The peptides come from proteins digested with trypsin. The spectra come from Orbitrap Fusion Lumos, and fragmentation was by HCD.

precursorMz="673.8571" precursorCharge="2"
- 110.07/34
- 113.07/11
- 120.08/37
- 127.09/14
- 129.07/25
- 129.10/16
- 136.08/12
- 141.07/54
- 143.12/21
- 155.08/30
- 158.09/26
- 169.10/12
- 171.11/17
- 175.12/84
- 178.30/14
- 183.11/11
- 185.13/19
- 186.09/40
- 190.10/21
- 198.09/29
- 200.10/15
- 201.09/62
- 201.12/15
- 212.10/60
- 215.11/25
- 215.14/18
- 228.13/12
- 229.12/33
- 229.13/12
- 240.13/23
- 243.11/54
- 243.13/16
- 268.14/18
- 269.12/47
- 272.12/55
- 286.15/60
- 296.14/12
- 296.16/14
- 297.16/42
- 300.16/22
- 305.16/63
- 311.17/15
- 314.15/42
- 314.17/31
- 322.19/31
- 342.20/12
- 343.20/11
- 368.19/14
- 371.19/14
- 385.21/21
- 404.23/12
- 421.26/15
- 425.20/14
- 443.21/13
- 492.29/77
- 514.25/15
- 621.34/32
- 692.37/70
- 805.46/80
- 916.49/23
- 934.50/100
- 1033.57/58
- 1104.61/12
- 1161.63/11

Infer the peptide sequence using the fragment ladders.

The precursor ion (m/z 673.8571, charge 2+) has a neutral mass of 1345.700 Da.

The y series is read from the C-terminus and starts from water plus a proton (19.018):
y1 175.12: +156.10 = R
y2 322.19: +147.07 = F
y3 421.26: +99.07 = V
y4 492.29: +71.03 = A
y5 621.34: +129.05 = E
y6 692.37: +71.03 = A
y7 805.46: +113.09 = L/I
y8 934.50: +129.04 = E
y9 1033.57: +99.07 = V
y10 1104.61: +71.04 = A
y11 1161.63: +57.02 = G
Remaining mass between the last y ion and MH+: 185.08 = a mass that would fit A + N, or G + Q

b series from the N-terminal end, starting value H+ (1.007):
b? 186.09: +185.08 = a mass that would fit A + N, or G + Q
b? 243.11: +57.02 = G
b? 314.15: +71.04 = A

Putting the steps together: <gap 185.08>GAVELAEAVFR. This is not a full sequence. Any L could be I.

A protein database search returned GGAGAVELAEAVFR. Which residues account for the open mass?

185.08 = GGA (calculated 185.080)
The whole peptide comes to 1345.699 Da, against 1345.700 measured.

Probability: 99%
Fragment matches:
y1 175.12
y2 322.19
y3 421.26
y4 492.29
y5 621.34
y6 692.37
y7 805.46
y8 934.50
y9 1033.57
y10 1104.61
y11 1161.63
b3 186.09
b4 243.11
b5 314.15
y2-NH3 305.16
y3-NH3 404.23
y8-H2O 916.49
b5-H2O 296.14
a3 158.09
a4 215.11
a5 286.15
GA internal 129.07
AV-CO internal 143.12
AV internal 171.11
LA internal 185.13
AGA internal 200.10
AE internal 201.09
VE-CO internal 201.12
EL-CO internal 215.14
GAV internal 228.13
VE internal 229.12
EL internal 243.13
AEA internal 272.12
ELA-H2O internal 296.16
AVE internal 300.16
ELA internal 314.17
VEL internal 342.20
AEAV internal 371.19
LAEA internal 385.21
ELAE internal 443.21
immonium F 120.08